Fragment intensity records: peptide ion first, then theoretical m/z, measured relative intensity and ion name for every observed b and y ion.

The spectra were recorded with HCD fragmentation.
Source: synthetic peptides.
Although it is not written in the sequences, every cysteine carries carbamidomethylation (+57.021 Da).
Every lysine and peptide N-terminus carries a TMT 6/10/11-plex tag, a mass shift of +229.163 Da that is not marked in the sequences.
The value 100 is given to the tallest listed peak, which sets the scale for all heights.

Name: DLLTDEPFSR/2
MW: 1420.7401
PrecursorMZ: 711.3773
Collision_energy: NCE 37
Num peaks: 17
175.119 31 y1
262.151 7 y2
345.197 57 b1
409.219 2 y3
458.281 37 b2
506.272 95 y4
571.365 32 b3
635.315 88 y5
672.413 14 b4
750.342 5 y6
787.440 100 b5
851.389 13 y7
916.482 59 b6
964.473 14 y8
1013.535 3 b7
1077.557 28 y9
1160.604 4 b8

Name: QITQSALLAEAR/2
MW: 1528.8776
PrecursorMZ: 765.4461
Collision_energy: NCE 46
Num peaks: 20
175.119 62 y1
246.156 75 y2
358.229 100 b1
372.224 3 y7²⁺
375.199 6 y3
446.236 8 y4
471.313 32 b2
559.320 7 y5
572.361 22 b3
672.404 9 y6
700.419 20 b4
743.441 8 y7
787.451 29 b5
830.473 15 y8
858.488 32 b6
958.532 4 y9
971.572 12 b7
1059.579 7 y10
1084.656 2 b8
1172.663 5 y11

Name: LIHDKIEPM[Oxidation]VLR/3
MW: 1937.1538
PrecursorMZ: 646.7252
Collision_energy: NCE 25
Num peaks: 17
175.119 34 y1
288.203 2 y2
343.254 21 b1
456.338 16 b2
533.345 13 b5²⁺
615.876 100 y8²⁺
631.360 36 y5
654.408 87 b7²⁺
673.389 12 y9²⁺
708.424 71 b4
741.919 26 y10²⁺
760.402 5 y6
776.452 5 b9²⁺
798.461 19 y11²⁺
825.986 10 b10²⁺
873.486 6 y7
882.528 38 b11²⁺

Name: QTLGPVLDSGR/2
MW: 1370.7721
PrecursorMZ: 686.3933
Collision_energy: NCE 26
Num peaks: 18
175.119 8 y1
232.140 2 y2
319.172 100 y3
358.229 28 b1
434.199 5 y4
459.276 15 b2
547.283 2 y5
572.361 22 b3
629.382 20 b4
743.405 8 y7
800.426 23 y8
825.503 14 b6
913.510 11 y9
938.587 9 b7
1014.558 23 y10
1053.614 57 b8
1140.646 2 b9
1197.668 5 b10